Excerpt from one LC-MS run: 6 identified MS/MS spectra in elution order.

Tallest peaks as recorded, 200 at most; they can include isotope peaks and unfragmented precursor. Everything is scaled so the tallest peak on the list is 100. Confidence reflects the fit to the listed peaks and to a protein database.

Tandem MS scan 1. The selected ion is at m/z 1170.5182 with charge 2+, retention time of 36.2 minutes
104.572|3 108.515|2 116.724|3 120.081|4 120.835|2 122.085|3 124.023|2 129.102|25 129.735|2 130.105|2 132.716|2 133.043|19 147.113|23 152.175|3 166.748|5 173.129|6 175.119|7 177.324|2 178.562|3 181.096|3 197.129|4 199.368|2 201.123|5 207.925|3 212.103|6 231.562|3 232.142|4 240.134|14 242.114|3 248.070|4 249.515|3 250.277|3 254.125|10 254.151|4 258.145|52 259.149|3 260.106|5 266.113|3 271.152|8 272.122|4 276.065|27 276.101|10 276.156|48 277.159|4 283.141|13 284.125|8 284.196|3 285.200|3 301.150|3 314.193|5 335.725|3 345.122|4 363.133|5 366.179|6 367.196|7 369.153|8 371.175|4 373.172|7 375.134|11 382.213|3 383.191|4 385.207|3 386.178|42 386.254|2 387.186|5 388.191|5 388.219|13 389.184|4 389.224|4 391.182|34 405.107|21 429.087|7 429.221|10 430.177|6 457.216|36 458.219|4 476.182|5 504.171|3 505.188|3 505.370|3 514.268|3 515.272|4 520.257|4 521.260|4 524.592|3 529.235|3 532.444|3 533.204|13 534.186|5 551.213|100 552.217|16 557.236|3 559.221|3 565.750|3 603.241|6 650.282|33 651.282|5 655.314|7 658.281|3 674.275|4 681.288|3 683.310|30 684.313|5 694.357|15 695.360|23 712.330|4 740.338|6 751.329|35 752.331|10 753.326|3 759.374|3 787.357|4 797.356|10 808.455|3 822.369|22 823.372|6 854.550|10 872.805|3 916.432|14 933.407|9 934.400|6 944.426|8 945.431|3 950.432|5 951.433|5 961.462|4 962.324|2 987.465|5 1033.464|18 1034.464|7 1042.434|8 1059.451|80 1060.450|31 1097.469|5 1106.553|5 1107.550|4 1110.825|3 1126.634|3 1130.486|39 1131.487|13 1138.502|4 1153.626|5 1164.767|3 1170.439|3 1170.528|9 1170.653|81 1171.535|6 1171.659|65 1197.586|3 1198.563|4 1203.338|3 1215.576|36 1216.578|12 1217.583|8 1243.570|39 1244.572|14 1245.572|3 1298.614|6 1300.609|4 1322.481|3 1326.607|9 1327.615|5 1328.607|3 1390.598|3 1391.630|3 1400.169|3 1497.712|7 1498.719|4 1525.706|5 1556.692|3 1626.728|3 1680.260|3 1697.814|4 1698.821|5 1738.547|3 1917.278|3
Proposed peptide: NRDAPEGGFDAIM(+15.99)QATVC(+57.02)DEK
Reliability: 99%
Taxon: Homo sapiens | Precursor neutral mass: 2339.022 Da | Order not shown by the fragments: N1-R2, P5-E6
Explained peaks:
ion	m/z
imm. F	120.08
y1-H2O+	129.10
y1-H2O+ iso1	130.11
imm. C(cam)	133.04
y1+	147.11
TV-CO internal	173.13
TV internal	201.12
C(+57.02)D-CO internal	248.07
b2-NH3+	254.13
y2-H2O+	258.15
y2-H2O+ iso1	259.15
VC(+57.02) internal	260.11
b2+	271.15
C(+57.02)D internal	276.07
M(+15.99)Q internal	276.10
y2+	276.16
y2+ iso1	277.16
QAT-H2O internal	283.14
DAP internal	284.13
QAT internal	301.15
b3-NH3+	369.15
y3-H2O+	373.17
VC(+57.02)D internal	375.13
b3+	386.18
IM(+15.99)Q internal	389.18
y3+	391.18
C(+57.02)DE internal	405.11
a4+	429.22
b4+	457.22
b4+ iso1	458.22
TVC(+57.02)D internal	476.18
y4-H2O+	533.20
y4-NH3+	534.19
y4+	551.21
y4+ iso1	552.22
b11-NH3++	557.24
b11++	565.75
PEGGFD internal	603.24
y5+	650.28
y5+ iso1	651.28
a6+	655.31
b6+	683.31
b6+ iso1	684.31
b7+	740.34
y6+	751.33
y6+ iso1	752.33
b8+	797.36
y7+	822.37
y7+ iso1	823.37
a9+	916.43
y8-NH3+	933.41
b9+	944.43
b9+ iso1	945.43
y8+	950.43
y8+ iso1	951.43
y9-CH4SO+	1033.46
y9-CH4SO+ iso1	1034.46
b10+	1059.45
b10+ iso1	1060.45
y9+	1097.47
b11+	1130.49
b11+ iso1	1131.49
a12+	1215.58
a12+ iso1	1216.58
y11-CH4SO+	1217.58
b12+	1243.57
b12+ iso1	1244.57
b12+ iso2	1245.57
b13-CH4SO+	1326.61
b13-CH4SO+ iso1	1327.62
b13+	1390.60
b15-CH4SO+	1525.71

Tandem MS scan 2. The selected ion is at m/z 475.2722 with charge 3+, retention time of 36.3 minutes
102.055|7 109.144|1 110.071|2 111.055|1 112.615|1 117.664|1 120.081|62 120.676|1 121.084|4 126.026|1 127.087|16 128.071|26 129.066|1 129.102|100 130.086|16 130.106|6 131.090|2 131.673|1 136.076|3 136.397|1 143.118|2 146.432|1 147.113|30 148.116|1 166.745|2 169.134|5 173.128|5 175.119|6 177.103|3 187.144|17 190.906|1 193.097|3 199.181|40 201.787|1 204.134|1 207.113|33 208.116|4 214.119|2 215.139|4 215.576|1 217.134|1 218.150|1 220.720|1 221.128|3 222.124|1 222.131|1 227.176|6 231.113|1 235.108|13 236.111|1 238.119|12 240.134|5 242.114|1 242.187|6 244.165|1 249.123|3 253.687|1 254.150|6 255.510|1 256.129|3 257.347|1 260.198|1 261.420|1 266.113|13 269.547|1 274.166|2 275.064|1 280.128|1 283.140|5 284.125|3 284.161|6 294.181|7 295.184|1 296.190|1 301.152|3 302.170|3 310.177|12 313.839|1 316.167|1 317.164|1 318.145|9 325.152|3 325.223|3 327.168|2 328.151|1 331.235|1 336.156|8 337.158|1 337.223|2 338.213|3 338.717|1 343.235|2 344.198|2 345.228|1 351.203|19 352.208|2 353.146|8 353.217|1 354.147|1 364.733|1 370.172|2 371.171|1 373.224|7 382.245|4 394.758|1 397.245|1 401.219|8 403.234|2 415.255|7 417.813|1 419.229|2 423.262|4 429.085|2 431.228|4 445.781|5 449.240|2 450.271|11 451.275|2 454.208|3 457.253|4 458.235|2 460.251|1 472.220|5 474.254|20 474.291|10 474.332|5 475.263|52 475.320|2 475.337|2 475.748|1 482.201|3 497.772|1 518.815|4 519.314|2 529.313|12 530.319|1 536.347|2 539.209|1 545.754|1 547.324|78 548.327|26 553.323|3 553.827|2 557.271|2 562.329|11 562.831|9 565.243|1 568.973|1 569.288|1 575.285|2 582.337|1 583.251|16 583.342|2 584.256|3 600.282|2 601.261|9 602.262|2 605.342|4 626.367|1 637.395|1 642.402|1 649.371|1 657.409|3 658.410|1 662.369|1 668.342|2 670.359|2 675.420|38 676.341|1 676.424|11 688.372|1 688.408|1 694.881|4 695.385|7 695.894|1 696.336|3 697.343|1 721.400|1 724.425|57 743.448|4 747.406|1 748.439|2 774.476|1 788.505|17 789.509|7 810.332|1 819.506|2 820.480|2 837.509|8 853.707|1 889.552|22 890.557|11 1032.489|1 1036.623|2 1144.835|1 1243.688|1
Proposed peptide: (+43.01)-EKSFTIKPVGFK
Reliability: 85%
Next best: EK(+43.01)SFTIKPVGFK - 10%
The fragments leave the site open.
Taxon: Homo sapiens | Precursor neutral mass: 1422.795 Da | Order not shown by the fragments: E1-K2
Explained peaks under the best match:
ion	m/z
imm. E	102.06
imm. F	120.08
imm. F iso1	121.08
y1-H2O+	129.10
y1-NH3+	130.09
y1-H2O+ iso1	130.11
y1-NH3+ iso1	131.09
y1+	147.11
y1+ iso1	148.12
PVG internal	254.15
y5++	274.17
b2-H2O+	283.14
b2-NH3+	284.13
y2+	294.18
y2+ iso1	295.18
b2+	301.15
SFT-H2O internal	318.15
KPV internal	325.22
SFT internal	336.16
SFT internal iso1	337.16
y6++	338.21
y6++ iso1	338.72
TIK internal	343.24
y3+	351.20
y3+ iso1	352.21
b3-H2O+	370.17
KPVG internal	382.25
y7++	394.76
PVGF internal	401.22
SFTI internal	449.24
y4+	450.27
y4+ iso1	451.28
y9++	518.82
y9++ iso1	519.31
y5+	547.32
y5+ iso1	548.33
y10-H2O++	553.32
y10-H2O++ iso1	553.83
y10++	562.33
y10++ iso1	562.83
y6+	675.42
y6+ iso1	676.42
y7+	788.51
y7+ iso1	789.51
y8+	889.55
y8+ iso1	890.56
y9+	1036.62

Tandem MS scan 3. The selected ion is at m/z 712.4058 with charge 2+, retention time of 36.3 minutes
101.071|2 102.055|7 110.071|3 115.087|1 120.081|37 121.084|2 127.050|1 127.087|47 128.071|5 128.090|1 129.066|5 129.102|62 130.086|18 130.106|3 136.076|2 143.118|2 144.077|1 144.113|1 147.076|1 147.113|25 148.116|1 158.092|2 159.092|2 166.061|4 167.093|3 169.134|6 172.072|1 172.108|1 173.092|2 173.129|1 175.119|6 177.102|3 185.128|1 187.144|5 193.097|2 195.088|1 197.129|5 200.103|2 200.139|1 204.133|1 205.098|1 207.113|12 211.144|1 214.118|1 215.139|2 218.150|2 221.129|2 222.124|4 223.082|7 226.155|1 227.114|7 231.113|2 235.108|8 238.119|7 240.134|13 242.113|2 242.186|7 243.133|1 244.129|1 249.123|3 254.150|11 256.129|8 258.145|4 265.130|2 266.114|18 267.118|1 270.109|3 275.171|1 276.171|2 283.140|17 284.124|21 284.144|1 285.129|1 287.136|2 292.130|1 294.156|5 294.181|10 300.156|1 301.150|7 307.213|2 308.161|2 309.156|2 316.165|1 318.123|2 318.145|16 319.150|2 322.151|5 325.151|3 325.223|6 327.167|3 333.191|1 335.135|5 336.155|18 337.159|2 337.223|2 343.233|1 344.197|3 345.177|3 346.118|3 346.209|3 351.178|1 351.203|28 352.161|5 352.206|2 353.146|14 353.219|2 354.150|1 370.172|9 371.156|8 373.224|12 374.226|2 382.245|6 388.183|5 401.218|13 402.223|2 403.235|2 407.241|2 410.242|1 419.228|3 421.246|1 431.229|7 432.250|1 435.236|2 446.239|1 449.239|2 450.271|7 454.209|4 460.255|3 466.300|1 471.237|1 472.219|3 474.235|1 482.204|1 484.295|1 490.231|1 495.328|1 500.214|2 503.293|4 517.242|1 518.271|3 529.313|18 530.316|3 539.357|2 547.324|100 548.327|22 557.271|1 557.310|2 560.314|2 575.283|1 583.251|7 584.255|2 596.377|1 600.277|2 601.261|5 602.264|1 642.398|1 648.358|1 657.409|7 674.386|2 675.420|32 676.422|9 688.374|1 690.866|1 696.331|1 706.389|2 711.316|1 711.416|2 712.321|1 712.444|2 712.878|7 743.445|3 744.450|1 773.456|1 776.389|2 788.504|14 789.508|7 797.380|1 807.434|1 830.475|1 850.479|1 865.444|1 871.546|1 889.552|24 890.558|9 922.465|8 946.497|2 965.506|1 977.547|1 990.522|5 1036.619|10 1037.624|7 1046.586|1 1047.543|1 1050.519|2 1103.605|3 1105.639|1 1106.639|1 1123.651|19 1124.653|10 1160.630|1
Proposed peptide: (+43.01)-EKSFTIKPVGFK
Reliability: 98%
Taxon: Homo sapiens | Precursor neutral mass: 1422.797 Da | Order not shown by the fragments: E1-K2
Explained peaks:
ion	m/z
imm. E	102.06
imm. F	120.08
imm. F iso1	121.08
y1-H2O+	129.10
y1-NH3+	130.09
y1-H2O+ iso1	130.11
y1+	147.11
y1+ iso1	148.12
PV-CO internal	169.13
GF-CO internal	177.10
TI-CO internal	187.14
PV internal	197.13
GF internal	205.10
SF-CO internal	207.11
TI internal	215.14
FT-CO internal	221.13
KP internal	226.16
FT-H2O internal	231.11
SF internal	235.11
IK internal	242.19
FT internal	249.12
PVG internal	254.15
y2-H2O+	276.17
b2-H2O+	283.14
b2-NH3+	284.12
b2-H2O+ iso1	284.14
b2-NH3+ iso1	285.13
y2+	294.18
b2+	301.15
SFT-H2O internal	318.15
SFT-H2O internal iso1	319.15
KPV internal	325.22
y3-H2O+	333.19
SFT internal	336.16
SFT internal iso1	337.16
TIK internal	343.23
y3+	351.20
y3+ iso1	352.21
b3-H2O+	370.17
b3-NH3+	371.16
KPVG internal	382.25
b3+	388.18
PVGF internal	401.22
PVGF internal iso1	402.22
SFTI internal	449.24
y4+	450.27
b4-H2O+	517.24
y5+	547.32
y5+ iso1	548.33
y6+	675.42
y6+ iso1	676.42
y7+	788.50
y7+ iso1	789.51
y8-H2O+	871.55
y8+	889.55
y8+ iso1	890.56
y9+	1036.62
y9+ iso1	1037.62
y10-H2O+	1105.64
y10-H2O+ iso1	1106.64
y10+	1123.65
y10+ iso1	1124.65

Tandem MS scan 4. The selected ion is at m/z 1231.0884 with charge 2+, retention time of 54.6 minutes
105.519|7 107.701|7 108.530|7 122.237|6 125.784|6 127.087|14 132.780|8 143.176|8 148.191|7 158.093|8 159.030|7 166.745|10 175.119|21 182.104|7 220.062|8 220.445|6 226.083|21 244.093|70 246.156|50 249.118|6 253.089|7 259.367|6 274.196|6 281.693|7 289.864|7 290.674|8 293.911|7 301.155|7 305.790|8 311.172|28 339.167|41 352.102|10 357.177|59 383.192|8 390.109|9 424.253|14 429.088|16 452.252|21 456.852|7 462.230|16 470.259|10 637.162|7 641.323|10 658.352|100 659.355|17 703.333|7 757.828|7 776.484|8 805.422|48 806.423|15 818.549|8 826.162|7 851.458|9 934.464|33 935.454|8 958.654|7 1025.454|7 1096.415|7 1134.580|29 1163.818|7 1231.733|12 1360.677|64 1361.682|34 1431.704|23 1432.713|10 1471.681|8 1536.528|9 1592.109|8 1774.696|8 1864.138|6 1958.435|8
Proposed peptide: ENLLK(+43.01)DNC(+57.02)APESIEFPVSEAR
Reliability: 99%
Taxon: Homo sapiens | Precursor neutral mass: 2460.162 Da | Order not shown by the fragments: E1-N2, K5-C8, P10-E11, S12-I13, P16-V17, S18-E19
Explained peaks:
ion	m/z
y1-NH3+	158.09
y1+	175.12
b2-H2O+	226.08
b2+	244.09
y2+	246.16
b3-H2O+	339.17
b3+	357.18
DNC(+57.02) internal	390.11
b4-H2O+	452.25
y4+	462.23
b4+	470.26
y6-NH3+	641.32
y6+	658.35
y6+ iso1	659.36
PESIEF internal	703.33
y7+	805.42
y7+ iso1	806.42
y8+	934.46
y10+	1134.58
y12+	1360.68
y12+ iso1	1361.68
y13+	1431.70
y13+ iso1	1432.71

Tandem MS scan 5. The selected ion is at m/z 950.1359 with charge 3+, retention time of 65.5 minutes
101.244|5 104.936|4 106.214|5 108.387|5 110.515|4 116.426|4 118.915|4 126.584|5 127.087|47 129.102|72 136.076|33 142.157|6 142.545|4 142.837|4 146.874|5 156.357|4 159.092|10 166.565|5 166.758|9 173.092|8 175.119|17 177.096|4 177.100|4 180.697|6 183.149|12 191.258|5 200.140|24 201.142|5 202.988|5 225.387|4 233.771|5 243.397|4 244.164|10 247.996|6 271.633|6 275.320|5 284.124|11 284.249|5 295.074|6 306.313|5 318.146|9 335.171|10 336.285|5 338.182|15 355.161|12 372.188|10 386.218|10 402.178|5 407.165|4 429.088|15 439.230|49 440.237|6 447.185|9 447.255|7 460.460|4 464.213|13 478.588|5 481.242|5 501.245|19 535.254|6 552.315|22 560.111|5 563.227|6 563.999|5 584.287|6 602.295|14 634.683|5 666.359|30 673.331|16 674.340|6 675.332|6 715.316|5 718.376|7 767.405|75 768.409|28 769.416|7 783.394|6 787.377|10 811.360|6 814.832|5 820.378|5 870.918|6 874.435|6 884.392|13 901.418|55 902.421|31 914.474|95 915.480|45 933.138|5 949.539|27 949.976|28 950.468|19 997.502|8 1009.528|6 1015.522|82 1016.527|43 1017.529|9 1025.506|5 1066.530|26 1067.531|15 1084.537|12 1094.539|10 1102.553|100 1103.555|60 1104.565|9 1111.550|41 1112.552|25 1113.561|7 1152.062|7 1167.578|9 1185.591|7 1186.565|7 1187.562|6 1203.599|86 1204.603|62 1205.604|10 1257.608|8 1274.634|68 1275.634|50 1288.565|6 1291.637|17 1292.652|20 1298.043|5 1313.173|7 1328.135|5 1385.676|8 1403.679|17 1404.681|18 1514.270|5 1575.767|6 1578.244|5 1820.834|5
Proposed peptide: AKWDTANNPLYK(+43.01)EATSTFTNITYR
Reliability: 99%
Taxon: Homo sapiens | Precursor neutral mass: 2847.386 Da | Order not shown by the fragments: A1-K2, P9-L10, Y11-K12, E13-A14
Explained peaks:
ion	m/z
imm. Y	136.08
imm. W	159.09
TA internal	173.09
y1+	175.12
b2+	200.14
b2+ iso1	201.14
YK(+43.01) internal	335.17
y2+	338.18
K(+43.01)EA internal	372.19
b3+	386.22
y3+	439.23
y3+ iso1	440.24
YK(+43.01)E internal	464.21
b4+	501.25
YK(+43.01)EA internal	535.25
y4+	552.32
b5-H2O+	584.29
b5+	602.30
y5+	666.36
b6+	673.33
b6+ iso1	674.34
y6+	767.41
y6+ iso1	768.41
y6+ iso2	769.42
b7+	787.38
b8-NH3+	884.39
b8+	901.42
b8+ iso1	902.42
y7+	914.47
y7+ iso1	915.48
y8-H2O+	997.50
y8+	1015.52
y8+ iso1	1016.53
y8+ iso2	1017.53
y9-H2O+	1084.54
y9+	1102.55
y9+ iso1	1103.56
y9+ iso2	1104.57
b10+	1111.55
b10+ iso1	1112.55
b10+ iso2	1113.56
y10-H2O+	1185.59
y10-NH3+	1186.57
y10-NH3+ iso1	1187.56
y10+	1203.60
y10+ iso1	1204.60
y10+ iso2	1205.60
y12-H2O+	1385.68
y12+	1403.68
y12+ iso1	1404.68

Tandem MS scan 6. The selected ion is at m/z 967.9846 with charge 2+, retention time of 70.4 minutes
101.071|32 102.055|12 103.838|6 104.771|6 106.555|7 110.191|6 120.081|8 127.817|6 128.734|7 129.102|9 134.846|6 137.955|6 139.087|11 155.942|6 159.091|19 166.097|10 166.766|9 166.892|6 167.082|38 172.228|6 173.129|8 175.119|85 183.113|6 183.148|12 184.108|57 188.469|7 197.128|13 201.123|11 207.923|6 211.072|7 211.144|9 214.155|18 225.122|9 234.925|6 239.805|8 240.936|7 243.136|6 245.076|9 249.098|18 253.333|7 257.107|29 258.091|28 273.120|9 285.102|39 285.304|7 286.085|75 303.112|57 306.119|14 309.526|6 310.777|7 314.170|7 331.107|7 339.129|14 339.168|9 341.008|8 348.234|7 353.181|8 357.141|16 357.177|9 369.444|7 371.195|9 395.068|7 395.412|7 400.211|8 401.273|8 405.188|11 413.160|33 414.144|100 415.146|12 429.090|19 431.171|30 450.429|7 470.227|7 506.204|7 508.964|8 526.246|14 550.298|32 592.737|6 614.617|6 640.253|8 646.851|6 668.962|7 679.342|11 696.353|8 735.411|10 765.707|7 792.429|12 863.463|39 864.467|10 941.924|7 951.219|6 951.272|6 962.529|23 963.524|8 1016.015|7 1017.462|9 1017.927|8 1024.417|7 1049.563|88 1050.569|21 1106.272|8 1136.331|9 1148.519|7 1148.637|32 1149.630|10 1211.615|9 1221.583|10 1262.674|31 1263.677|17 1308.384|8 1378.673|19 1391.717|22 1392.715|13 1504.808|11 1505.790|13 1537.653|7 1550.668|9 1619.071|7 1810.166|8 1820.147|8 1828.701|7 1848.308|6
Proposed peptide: (+43.01)-QMQLENVSVALEFLDR
Reliability: 99%
Precursor neutral mass: 1933.955 Da | Order not shown by the fragments: Q1-M2, F13-D15
Explained peaks:
ion	m/z
imm. Q	101.07
imm. E	102.06
imm. F	120.08
y1+	175.12
LE-H2O internal	225.12
LE internal	243.14
y2-NH3+	273.12
b2-H2O+	285.10
b2-NH3+	286.09
b2+	303.11
ALE internal	314.17
LEN-H2O internal	339.17
QLE-H2O internal	353.18
LEN internal	357.18
QLE internal	371.20
b3-H2O+	413.16
b3-NH3+	414.14
b3-NH3+ iso1	415.15
b3+	431.17
b4-H2O+	526.25
y4+	550.30
y5+	679.34
y6+	792.43
y7+	863.46
y7+ iso1	864.47
y8+	962.53
y9+	1049.56
y9+ iso1	1050.57
y10+	1148.64
y10+ iso1	1149.63
y11+	1262.67
y11+ iso1	1263.68
y12+	1391.72
y12+ iso1	1392.72
y13+	1504.81

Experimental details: Material from Homo sapiens was analysed. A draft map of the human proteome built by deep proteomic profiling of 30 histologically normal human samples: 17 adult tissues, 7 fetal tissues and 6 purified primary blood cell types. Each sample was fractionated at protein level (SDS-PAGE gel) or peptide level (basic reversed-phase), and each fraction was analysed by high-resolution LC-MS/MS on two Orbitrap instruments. Sample details: clinical group: histologically normal; time: adult; material: platelets; extract: SDS-PAGE gel protein fractionation; method: gel fractionation, LTQ Orbitrap Velos; fraction: 34. The digesting enzyme was trypsin. Ions fragmented via HCD.